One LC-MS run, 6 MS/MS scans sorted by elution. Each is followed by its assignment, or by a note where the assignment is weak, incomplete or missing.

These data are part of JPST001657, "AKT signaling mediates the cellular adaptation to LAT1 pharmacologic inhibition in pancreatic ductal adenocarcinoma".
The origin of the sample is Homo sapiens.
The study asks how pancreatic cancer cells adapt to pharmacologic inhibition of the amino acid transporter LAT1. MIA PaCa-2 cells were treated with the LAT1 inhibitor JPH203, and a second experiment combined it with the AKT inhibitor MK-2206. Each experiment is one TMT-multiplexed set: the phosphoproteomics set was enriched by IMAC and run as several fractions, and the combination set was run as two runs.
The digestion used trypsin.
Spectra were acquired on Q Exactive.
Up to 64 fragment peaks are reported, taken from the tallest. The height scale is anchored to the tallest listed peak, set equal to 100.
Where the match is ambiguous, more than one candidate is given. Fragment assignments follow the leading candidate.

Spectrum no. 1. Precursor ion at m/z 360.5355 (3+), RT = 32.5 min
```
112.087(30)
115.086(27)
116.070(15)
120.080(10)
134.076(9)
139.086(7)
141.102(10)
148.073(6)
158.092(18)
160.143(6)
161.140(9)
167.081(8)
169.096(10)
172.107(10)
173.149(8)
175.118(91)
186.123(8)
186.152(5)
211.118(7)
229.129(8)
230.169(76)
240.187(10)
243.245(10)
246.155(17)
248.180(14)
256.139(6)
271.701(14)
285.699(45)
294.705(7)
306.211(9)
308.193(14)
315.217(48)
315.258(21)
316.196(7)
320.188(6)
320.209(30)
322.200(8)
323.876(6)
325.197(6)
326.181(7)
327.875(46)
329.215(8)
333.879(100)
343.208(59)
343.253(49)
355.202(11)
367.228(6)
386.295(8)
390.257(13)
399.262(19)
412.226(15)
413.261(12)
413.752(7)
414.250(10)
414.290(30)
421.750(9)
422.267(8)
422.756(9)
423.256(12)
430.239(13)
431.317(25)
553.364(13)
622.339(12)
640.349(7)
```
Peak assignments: 112.087 -> imm(R-17); 141.102 -> int PA-28; 158.092 -> y1-17; 169.096 -> int PA; 172.107 -> y3^2; 175.118 -> y1; 229.129 -> y2-17; 230.169 -> cleaved tag; 246.155 -> y2; 285.699 -> b3^2; 315.258 -> a1; 320.188 -> y6-98^2; 320.209 -> b4-98^2; 325.197 -> y3-18; 326.181 -> y3-17; 327.875 -> prec-98^3; 343.208 -> y3; 343.253 -> b1; 386.295 -> a2; 412.226 -> y4-98; 414.290 -> b2; 553.364 -> b3-17
Peptide: (tmt)-LARS(ph)PAR, 99%
Modifications: a TMT 6/10/11-plex tag on the N-terminus and phosphorylation on S4 | Error: -0.4 ppm | Share of listed intensity explained: 52%

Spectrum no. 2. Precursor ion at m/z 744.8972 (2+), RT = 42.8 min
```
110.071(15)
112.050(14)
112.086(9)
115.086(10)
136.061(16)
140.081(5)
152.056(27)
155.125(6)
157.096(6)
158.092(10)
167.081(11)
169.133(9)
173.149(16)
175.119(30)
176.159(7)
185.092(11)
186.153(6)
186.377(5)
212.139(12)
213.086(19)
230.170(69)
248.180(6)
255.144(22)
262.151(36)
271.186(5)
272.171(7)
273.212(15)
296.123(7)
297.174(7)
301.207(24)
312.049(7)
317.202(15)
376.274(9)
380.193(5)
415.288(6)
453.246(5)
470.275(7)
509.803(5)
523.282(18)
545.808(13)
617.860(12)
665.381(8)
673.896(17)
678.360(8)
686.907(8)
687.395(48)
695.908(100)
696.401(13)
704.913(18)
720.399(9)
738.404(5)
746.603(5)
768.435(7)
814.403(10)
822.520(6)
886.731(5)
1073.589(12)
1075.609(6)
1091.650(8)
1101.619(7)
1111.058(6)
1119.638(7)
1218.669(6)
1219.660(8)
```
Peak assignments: 112.086 -> imm(R-17); 158.092 -> y1-17; 175.119 -> y1; 230.170 -> cleaved tag; 255.144 -> y2-17; 262.151 -> y5-18^2; 272.171 -> y2; 273.212 -> a1; 301.207 -> b1; 453.246 -> y4-17; 470.275 -> y4; 509.803 -> b8-98^2; 545.808 -> y10-98^2; 695.908 -> prec-98^2; 768.435 -> y7; 1119.638 -> b9-98
Peptide: (tmt)-APS(ph)RNLAPTPR, 98%
Modifications: a TMT 6/10/11-plex tag on the N-terminus and phosphorylation on S3 | Error: -1.0 ppm | Share of listed intensity explained: 42% | Protein's organism: Homo sapiens

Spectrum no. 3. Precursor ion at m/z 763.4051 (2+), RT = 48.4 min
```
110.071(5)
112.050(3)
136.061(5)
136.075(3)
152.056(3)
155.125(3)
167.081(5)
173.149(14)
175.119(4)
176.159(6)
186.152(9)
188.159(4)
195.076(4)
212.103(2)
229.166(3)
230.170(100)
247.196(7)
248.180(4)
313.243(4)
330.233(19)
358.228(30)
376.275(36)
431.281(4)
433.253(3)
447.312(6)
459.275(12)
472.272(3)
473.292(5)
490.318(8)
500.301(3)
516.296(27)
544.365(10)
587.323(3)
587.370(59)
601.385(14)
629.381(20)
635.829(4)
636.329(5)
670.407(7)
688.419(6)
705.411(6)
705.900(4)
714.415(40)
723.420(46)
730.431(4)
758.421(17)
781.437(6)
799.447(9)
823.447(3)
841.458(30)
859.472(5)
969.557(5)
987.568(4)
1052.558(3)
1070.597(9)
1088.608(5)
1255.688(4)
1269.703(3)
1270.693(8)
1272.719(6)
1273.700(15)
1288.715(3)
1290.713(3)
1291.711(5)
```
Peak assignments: 212.103 -> int PN; 230.170 -> cleaved tag; 330.233 -> a1; 358.228 -> b1; 376.275 -> y1; 431.281 -> a2; 459.275 -> b2; 473.292 -> y2-17; 490.318 -> y2; 516.296 -> b3; 587.370 -> y3; 601.385 -> a4; 629.381 -> b4; 670.407 -> y4-98; 714.415 -> prec-98^2; 730.431 -> a5; 758.421 -> b5; 799.447 -> y5-98; 841.458 -> b6-98; 969.557 -> y7-98; 1052.558 -> b8-98; 1070.597 -> y8-98
Peptide: (tmt)-QTGIET(ph)PNK(tmt), 99%
Modifications: a TMT 6/10/11-plex tag on the N-terminus, phosphorylation on T6 and a TMT 6/10/11-plex tag on K9 | Error: +0.1 ppm | Share of listed intensity explained: 64% | Protein's organism: Homo sapiens

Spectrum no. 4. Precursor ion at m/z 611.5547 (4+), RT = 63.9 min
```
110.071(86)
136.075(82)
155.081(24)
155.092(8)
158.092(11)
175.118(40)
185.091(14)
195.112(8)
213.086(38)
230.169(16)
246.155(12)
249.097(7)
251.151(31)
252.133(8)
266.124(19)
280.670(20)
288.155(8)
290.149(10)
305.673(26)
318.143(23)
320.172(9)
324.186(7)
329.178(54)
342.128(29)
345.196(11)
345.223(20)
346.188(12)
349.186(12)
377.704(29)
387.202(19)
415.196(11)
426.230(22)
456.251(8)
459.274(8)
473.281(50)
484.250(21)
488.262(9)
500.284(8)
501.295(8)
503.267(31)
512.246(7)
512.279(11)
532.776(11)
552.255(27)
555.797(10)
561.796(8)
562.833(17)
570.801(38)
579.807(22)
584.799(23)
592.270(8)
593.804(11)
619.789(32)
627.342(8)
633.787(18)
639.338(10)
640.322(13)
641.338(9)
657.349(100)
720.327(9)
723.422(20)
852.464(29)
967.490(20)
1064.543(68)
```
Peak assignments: 110.071 -> imm(H); 136.075 -> imm(Y); 155.081 -> int PG; 158.092 -> y1-17; 175.118 -> y1; 185.091 -> int PD-28; 195.112 -> int PP; 213.086 -> int PD; 230.169 -> cleaved tag; 246.155 -> y2; 251.151 -> b2^2; 252.133 -> int PPG; 266.124 -> int HQ; 305.673 -> y5^2; 318.143 -> int PGY; 329.178 -> b4-98^2; 342.128 -> int PDE; 345.196 -> b1; 345.223 -> y3; 349.186 -> int PPPG; 377.704 -> b5-98^2; 415.196 -> int PPGY; 426.230 -> b6-98^2; 456.251 -> y4-17; 473.281 -> y4; 484.250 -> y8^2; 501.295 -> b2; 503.267 -> b8-98^2; 512.246 -> int PPPGY; 532.776 -> y9^2; 552.255 -> b8^2; 584.799 -> b9-98^2; 592.270 -> int PDELH; 633.787 -> b9^2; 641.338 -> b10-98^2; 657.349 -> b4-98; 720.327 -> int PDELHQ; 723.422 -> y6; 852.464 -> y7; 967.490 -> y8; 1064.543 -> y9
Peptide: (tmt)-DRSS(ph)PPPGYIPDELHQVAR, 80%; (tmt)-DRS(ph)SPPPGYIPDELHQVAR, 15%
The doubt is over which residue is modified.
Protein's organism: Homo sapiens

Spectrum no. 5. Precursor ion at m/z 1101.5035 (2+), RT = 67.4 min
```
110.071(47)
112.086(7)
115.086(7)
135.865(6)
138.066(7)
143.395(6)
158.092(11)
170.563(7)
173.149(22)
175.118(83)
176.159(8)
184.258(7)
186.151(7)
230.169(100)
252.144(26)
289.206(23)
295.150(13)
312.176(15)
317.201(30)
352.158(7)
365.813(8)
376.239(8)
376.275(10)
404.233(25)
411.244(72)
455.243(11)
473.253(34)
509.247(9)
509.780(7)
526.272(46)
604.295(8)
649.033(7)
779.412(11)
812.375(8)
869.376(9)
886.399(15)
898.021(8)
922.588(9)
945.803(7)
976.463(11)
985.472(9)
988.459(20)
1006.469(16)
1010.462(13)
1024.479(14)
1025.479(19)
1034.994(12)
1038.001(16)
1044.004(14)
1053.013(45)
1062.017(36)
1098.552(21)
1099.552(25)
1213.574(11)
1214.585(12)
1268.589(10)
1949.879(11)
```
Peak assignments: 110.071 -> imm(H); 112.086 -> imm(R-17); 158.092 -> y1-17; 175.118 -> y1; 230.169 -> cleaved tag; 289.206 -> a1; 295.150 -> y2-17; 312.176 -> y2; 317.201 -> b1; 352.158 -> int DVH; 376.239 -> a2; 404.233 -> b2; 411.244 -> y3; 473.253 -> b3-98; 509.247 -> y4-17; 526.272 -> y4; 604.295 -> b4-98; 869.376 -> y8-17; 886.399 -> y8; 985.472 -> y9; 1006.469 -> b8-98; 1098.552 -> y10; 1099.552 -> y10+i; 1213.574 -> y11; 1214.585 -> y11+i
Peptide: (tmt)-SSS(ph)MSSIDLVSASDDVHR, 75%; (tmt)-SSSMS(ph)SIDLVSASDDVHR, 20%
The doubt is over which residue is modified.
Protein's organism: Homo sapiens

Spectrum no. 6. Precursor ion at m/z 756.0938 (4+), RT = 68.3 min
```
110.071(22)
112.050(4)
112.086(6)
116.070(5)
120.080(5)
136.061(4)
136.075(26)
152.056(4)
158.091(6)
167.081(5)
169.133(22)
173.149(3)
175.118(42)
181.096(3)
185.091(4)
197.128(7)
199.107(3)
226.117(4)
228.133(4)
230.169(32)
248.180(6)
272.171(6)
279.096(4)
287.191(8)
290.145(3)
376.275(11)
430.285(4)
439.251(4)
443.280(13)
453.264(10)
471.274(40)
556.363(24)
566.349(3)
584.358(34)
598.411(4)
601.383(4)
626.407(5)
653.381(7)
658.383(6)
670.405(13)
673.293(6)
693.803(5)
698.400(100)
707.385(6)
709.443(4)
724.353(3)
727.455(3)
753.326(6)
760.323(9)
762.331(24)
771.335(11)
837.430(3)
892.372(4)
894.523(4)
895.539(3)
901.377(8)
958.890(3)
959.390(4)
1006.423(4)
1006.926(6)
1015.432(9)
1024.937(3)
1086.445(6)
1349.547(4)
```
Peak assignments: 110.071 -> imm(H); 112.086 -> imm(R-17); 136.075 -> imm(Y); 158.091 -> y1-17; 167.081 -> int PS-18; 169.133 -> int PV-28; 175.118 -> y1; 185.091 -> int PS; 197.128 -> int PV; 228.133 -> int LN; 230.169 -> cleaved tag; 279.096 -> int DY; 287.191 -> b1; 290.145 -> y2; 443.280 -> a3; 453.264 -> b3-18; 471.274 -> b3; 556.363 -> a4; 566.349 -> b4-18; 584.358 -> b4; 670.405 -> a5; 673.293 -> y5; 693.803 -> y12-98^2; 698.400 -> b5; 760.323 -> y6; 762.331 -> y13-98^2; 894.523 -> b7; 901.377 -> y15-98^2; 958.890 -> y16-98^2; 959.390 -> y16-98^2+i; 1015.432 -> y17-98^2; 1086.445 -> y9-98
Peptide: (tmt)-GPSLNPVLDYDHGSRS(ph)QESGYYDR, 70%; (tmt)-GPSLNPVLDYDHGS(ph)RSQESGYYDR, 20%
The doubt is over which residue is modified.
Protein's organism: Homo sapiens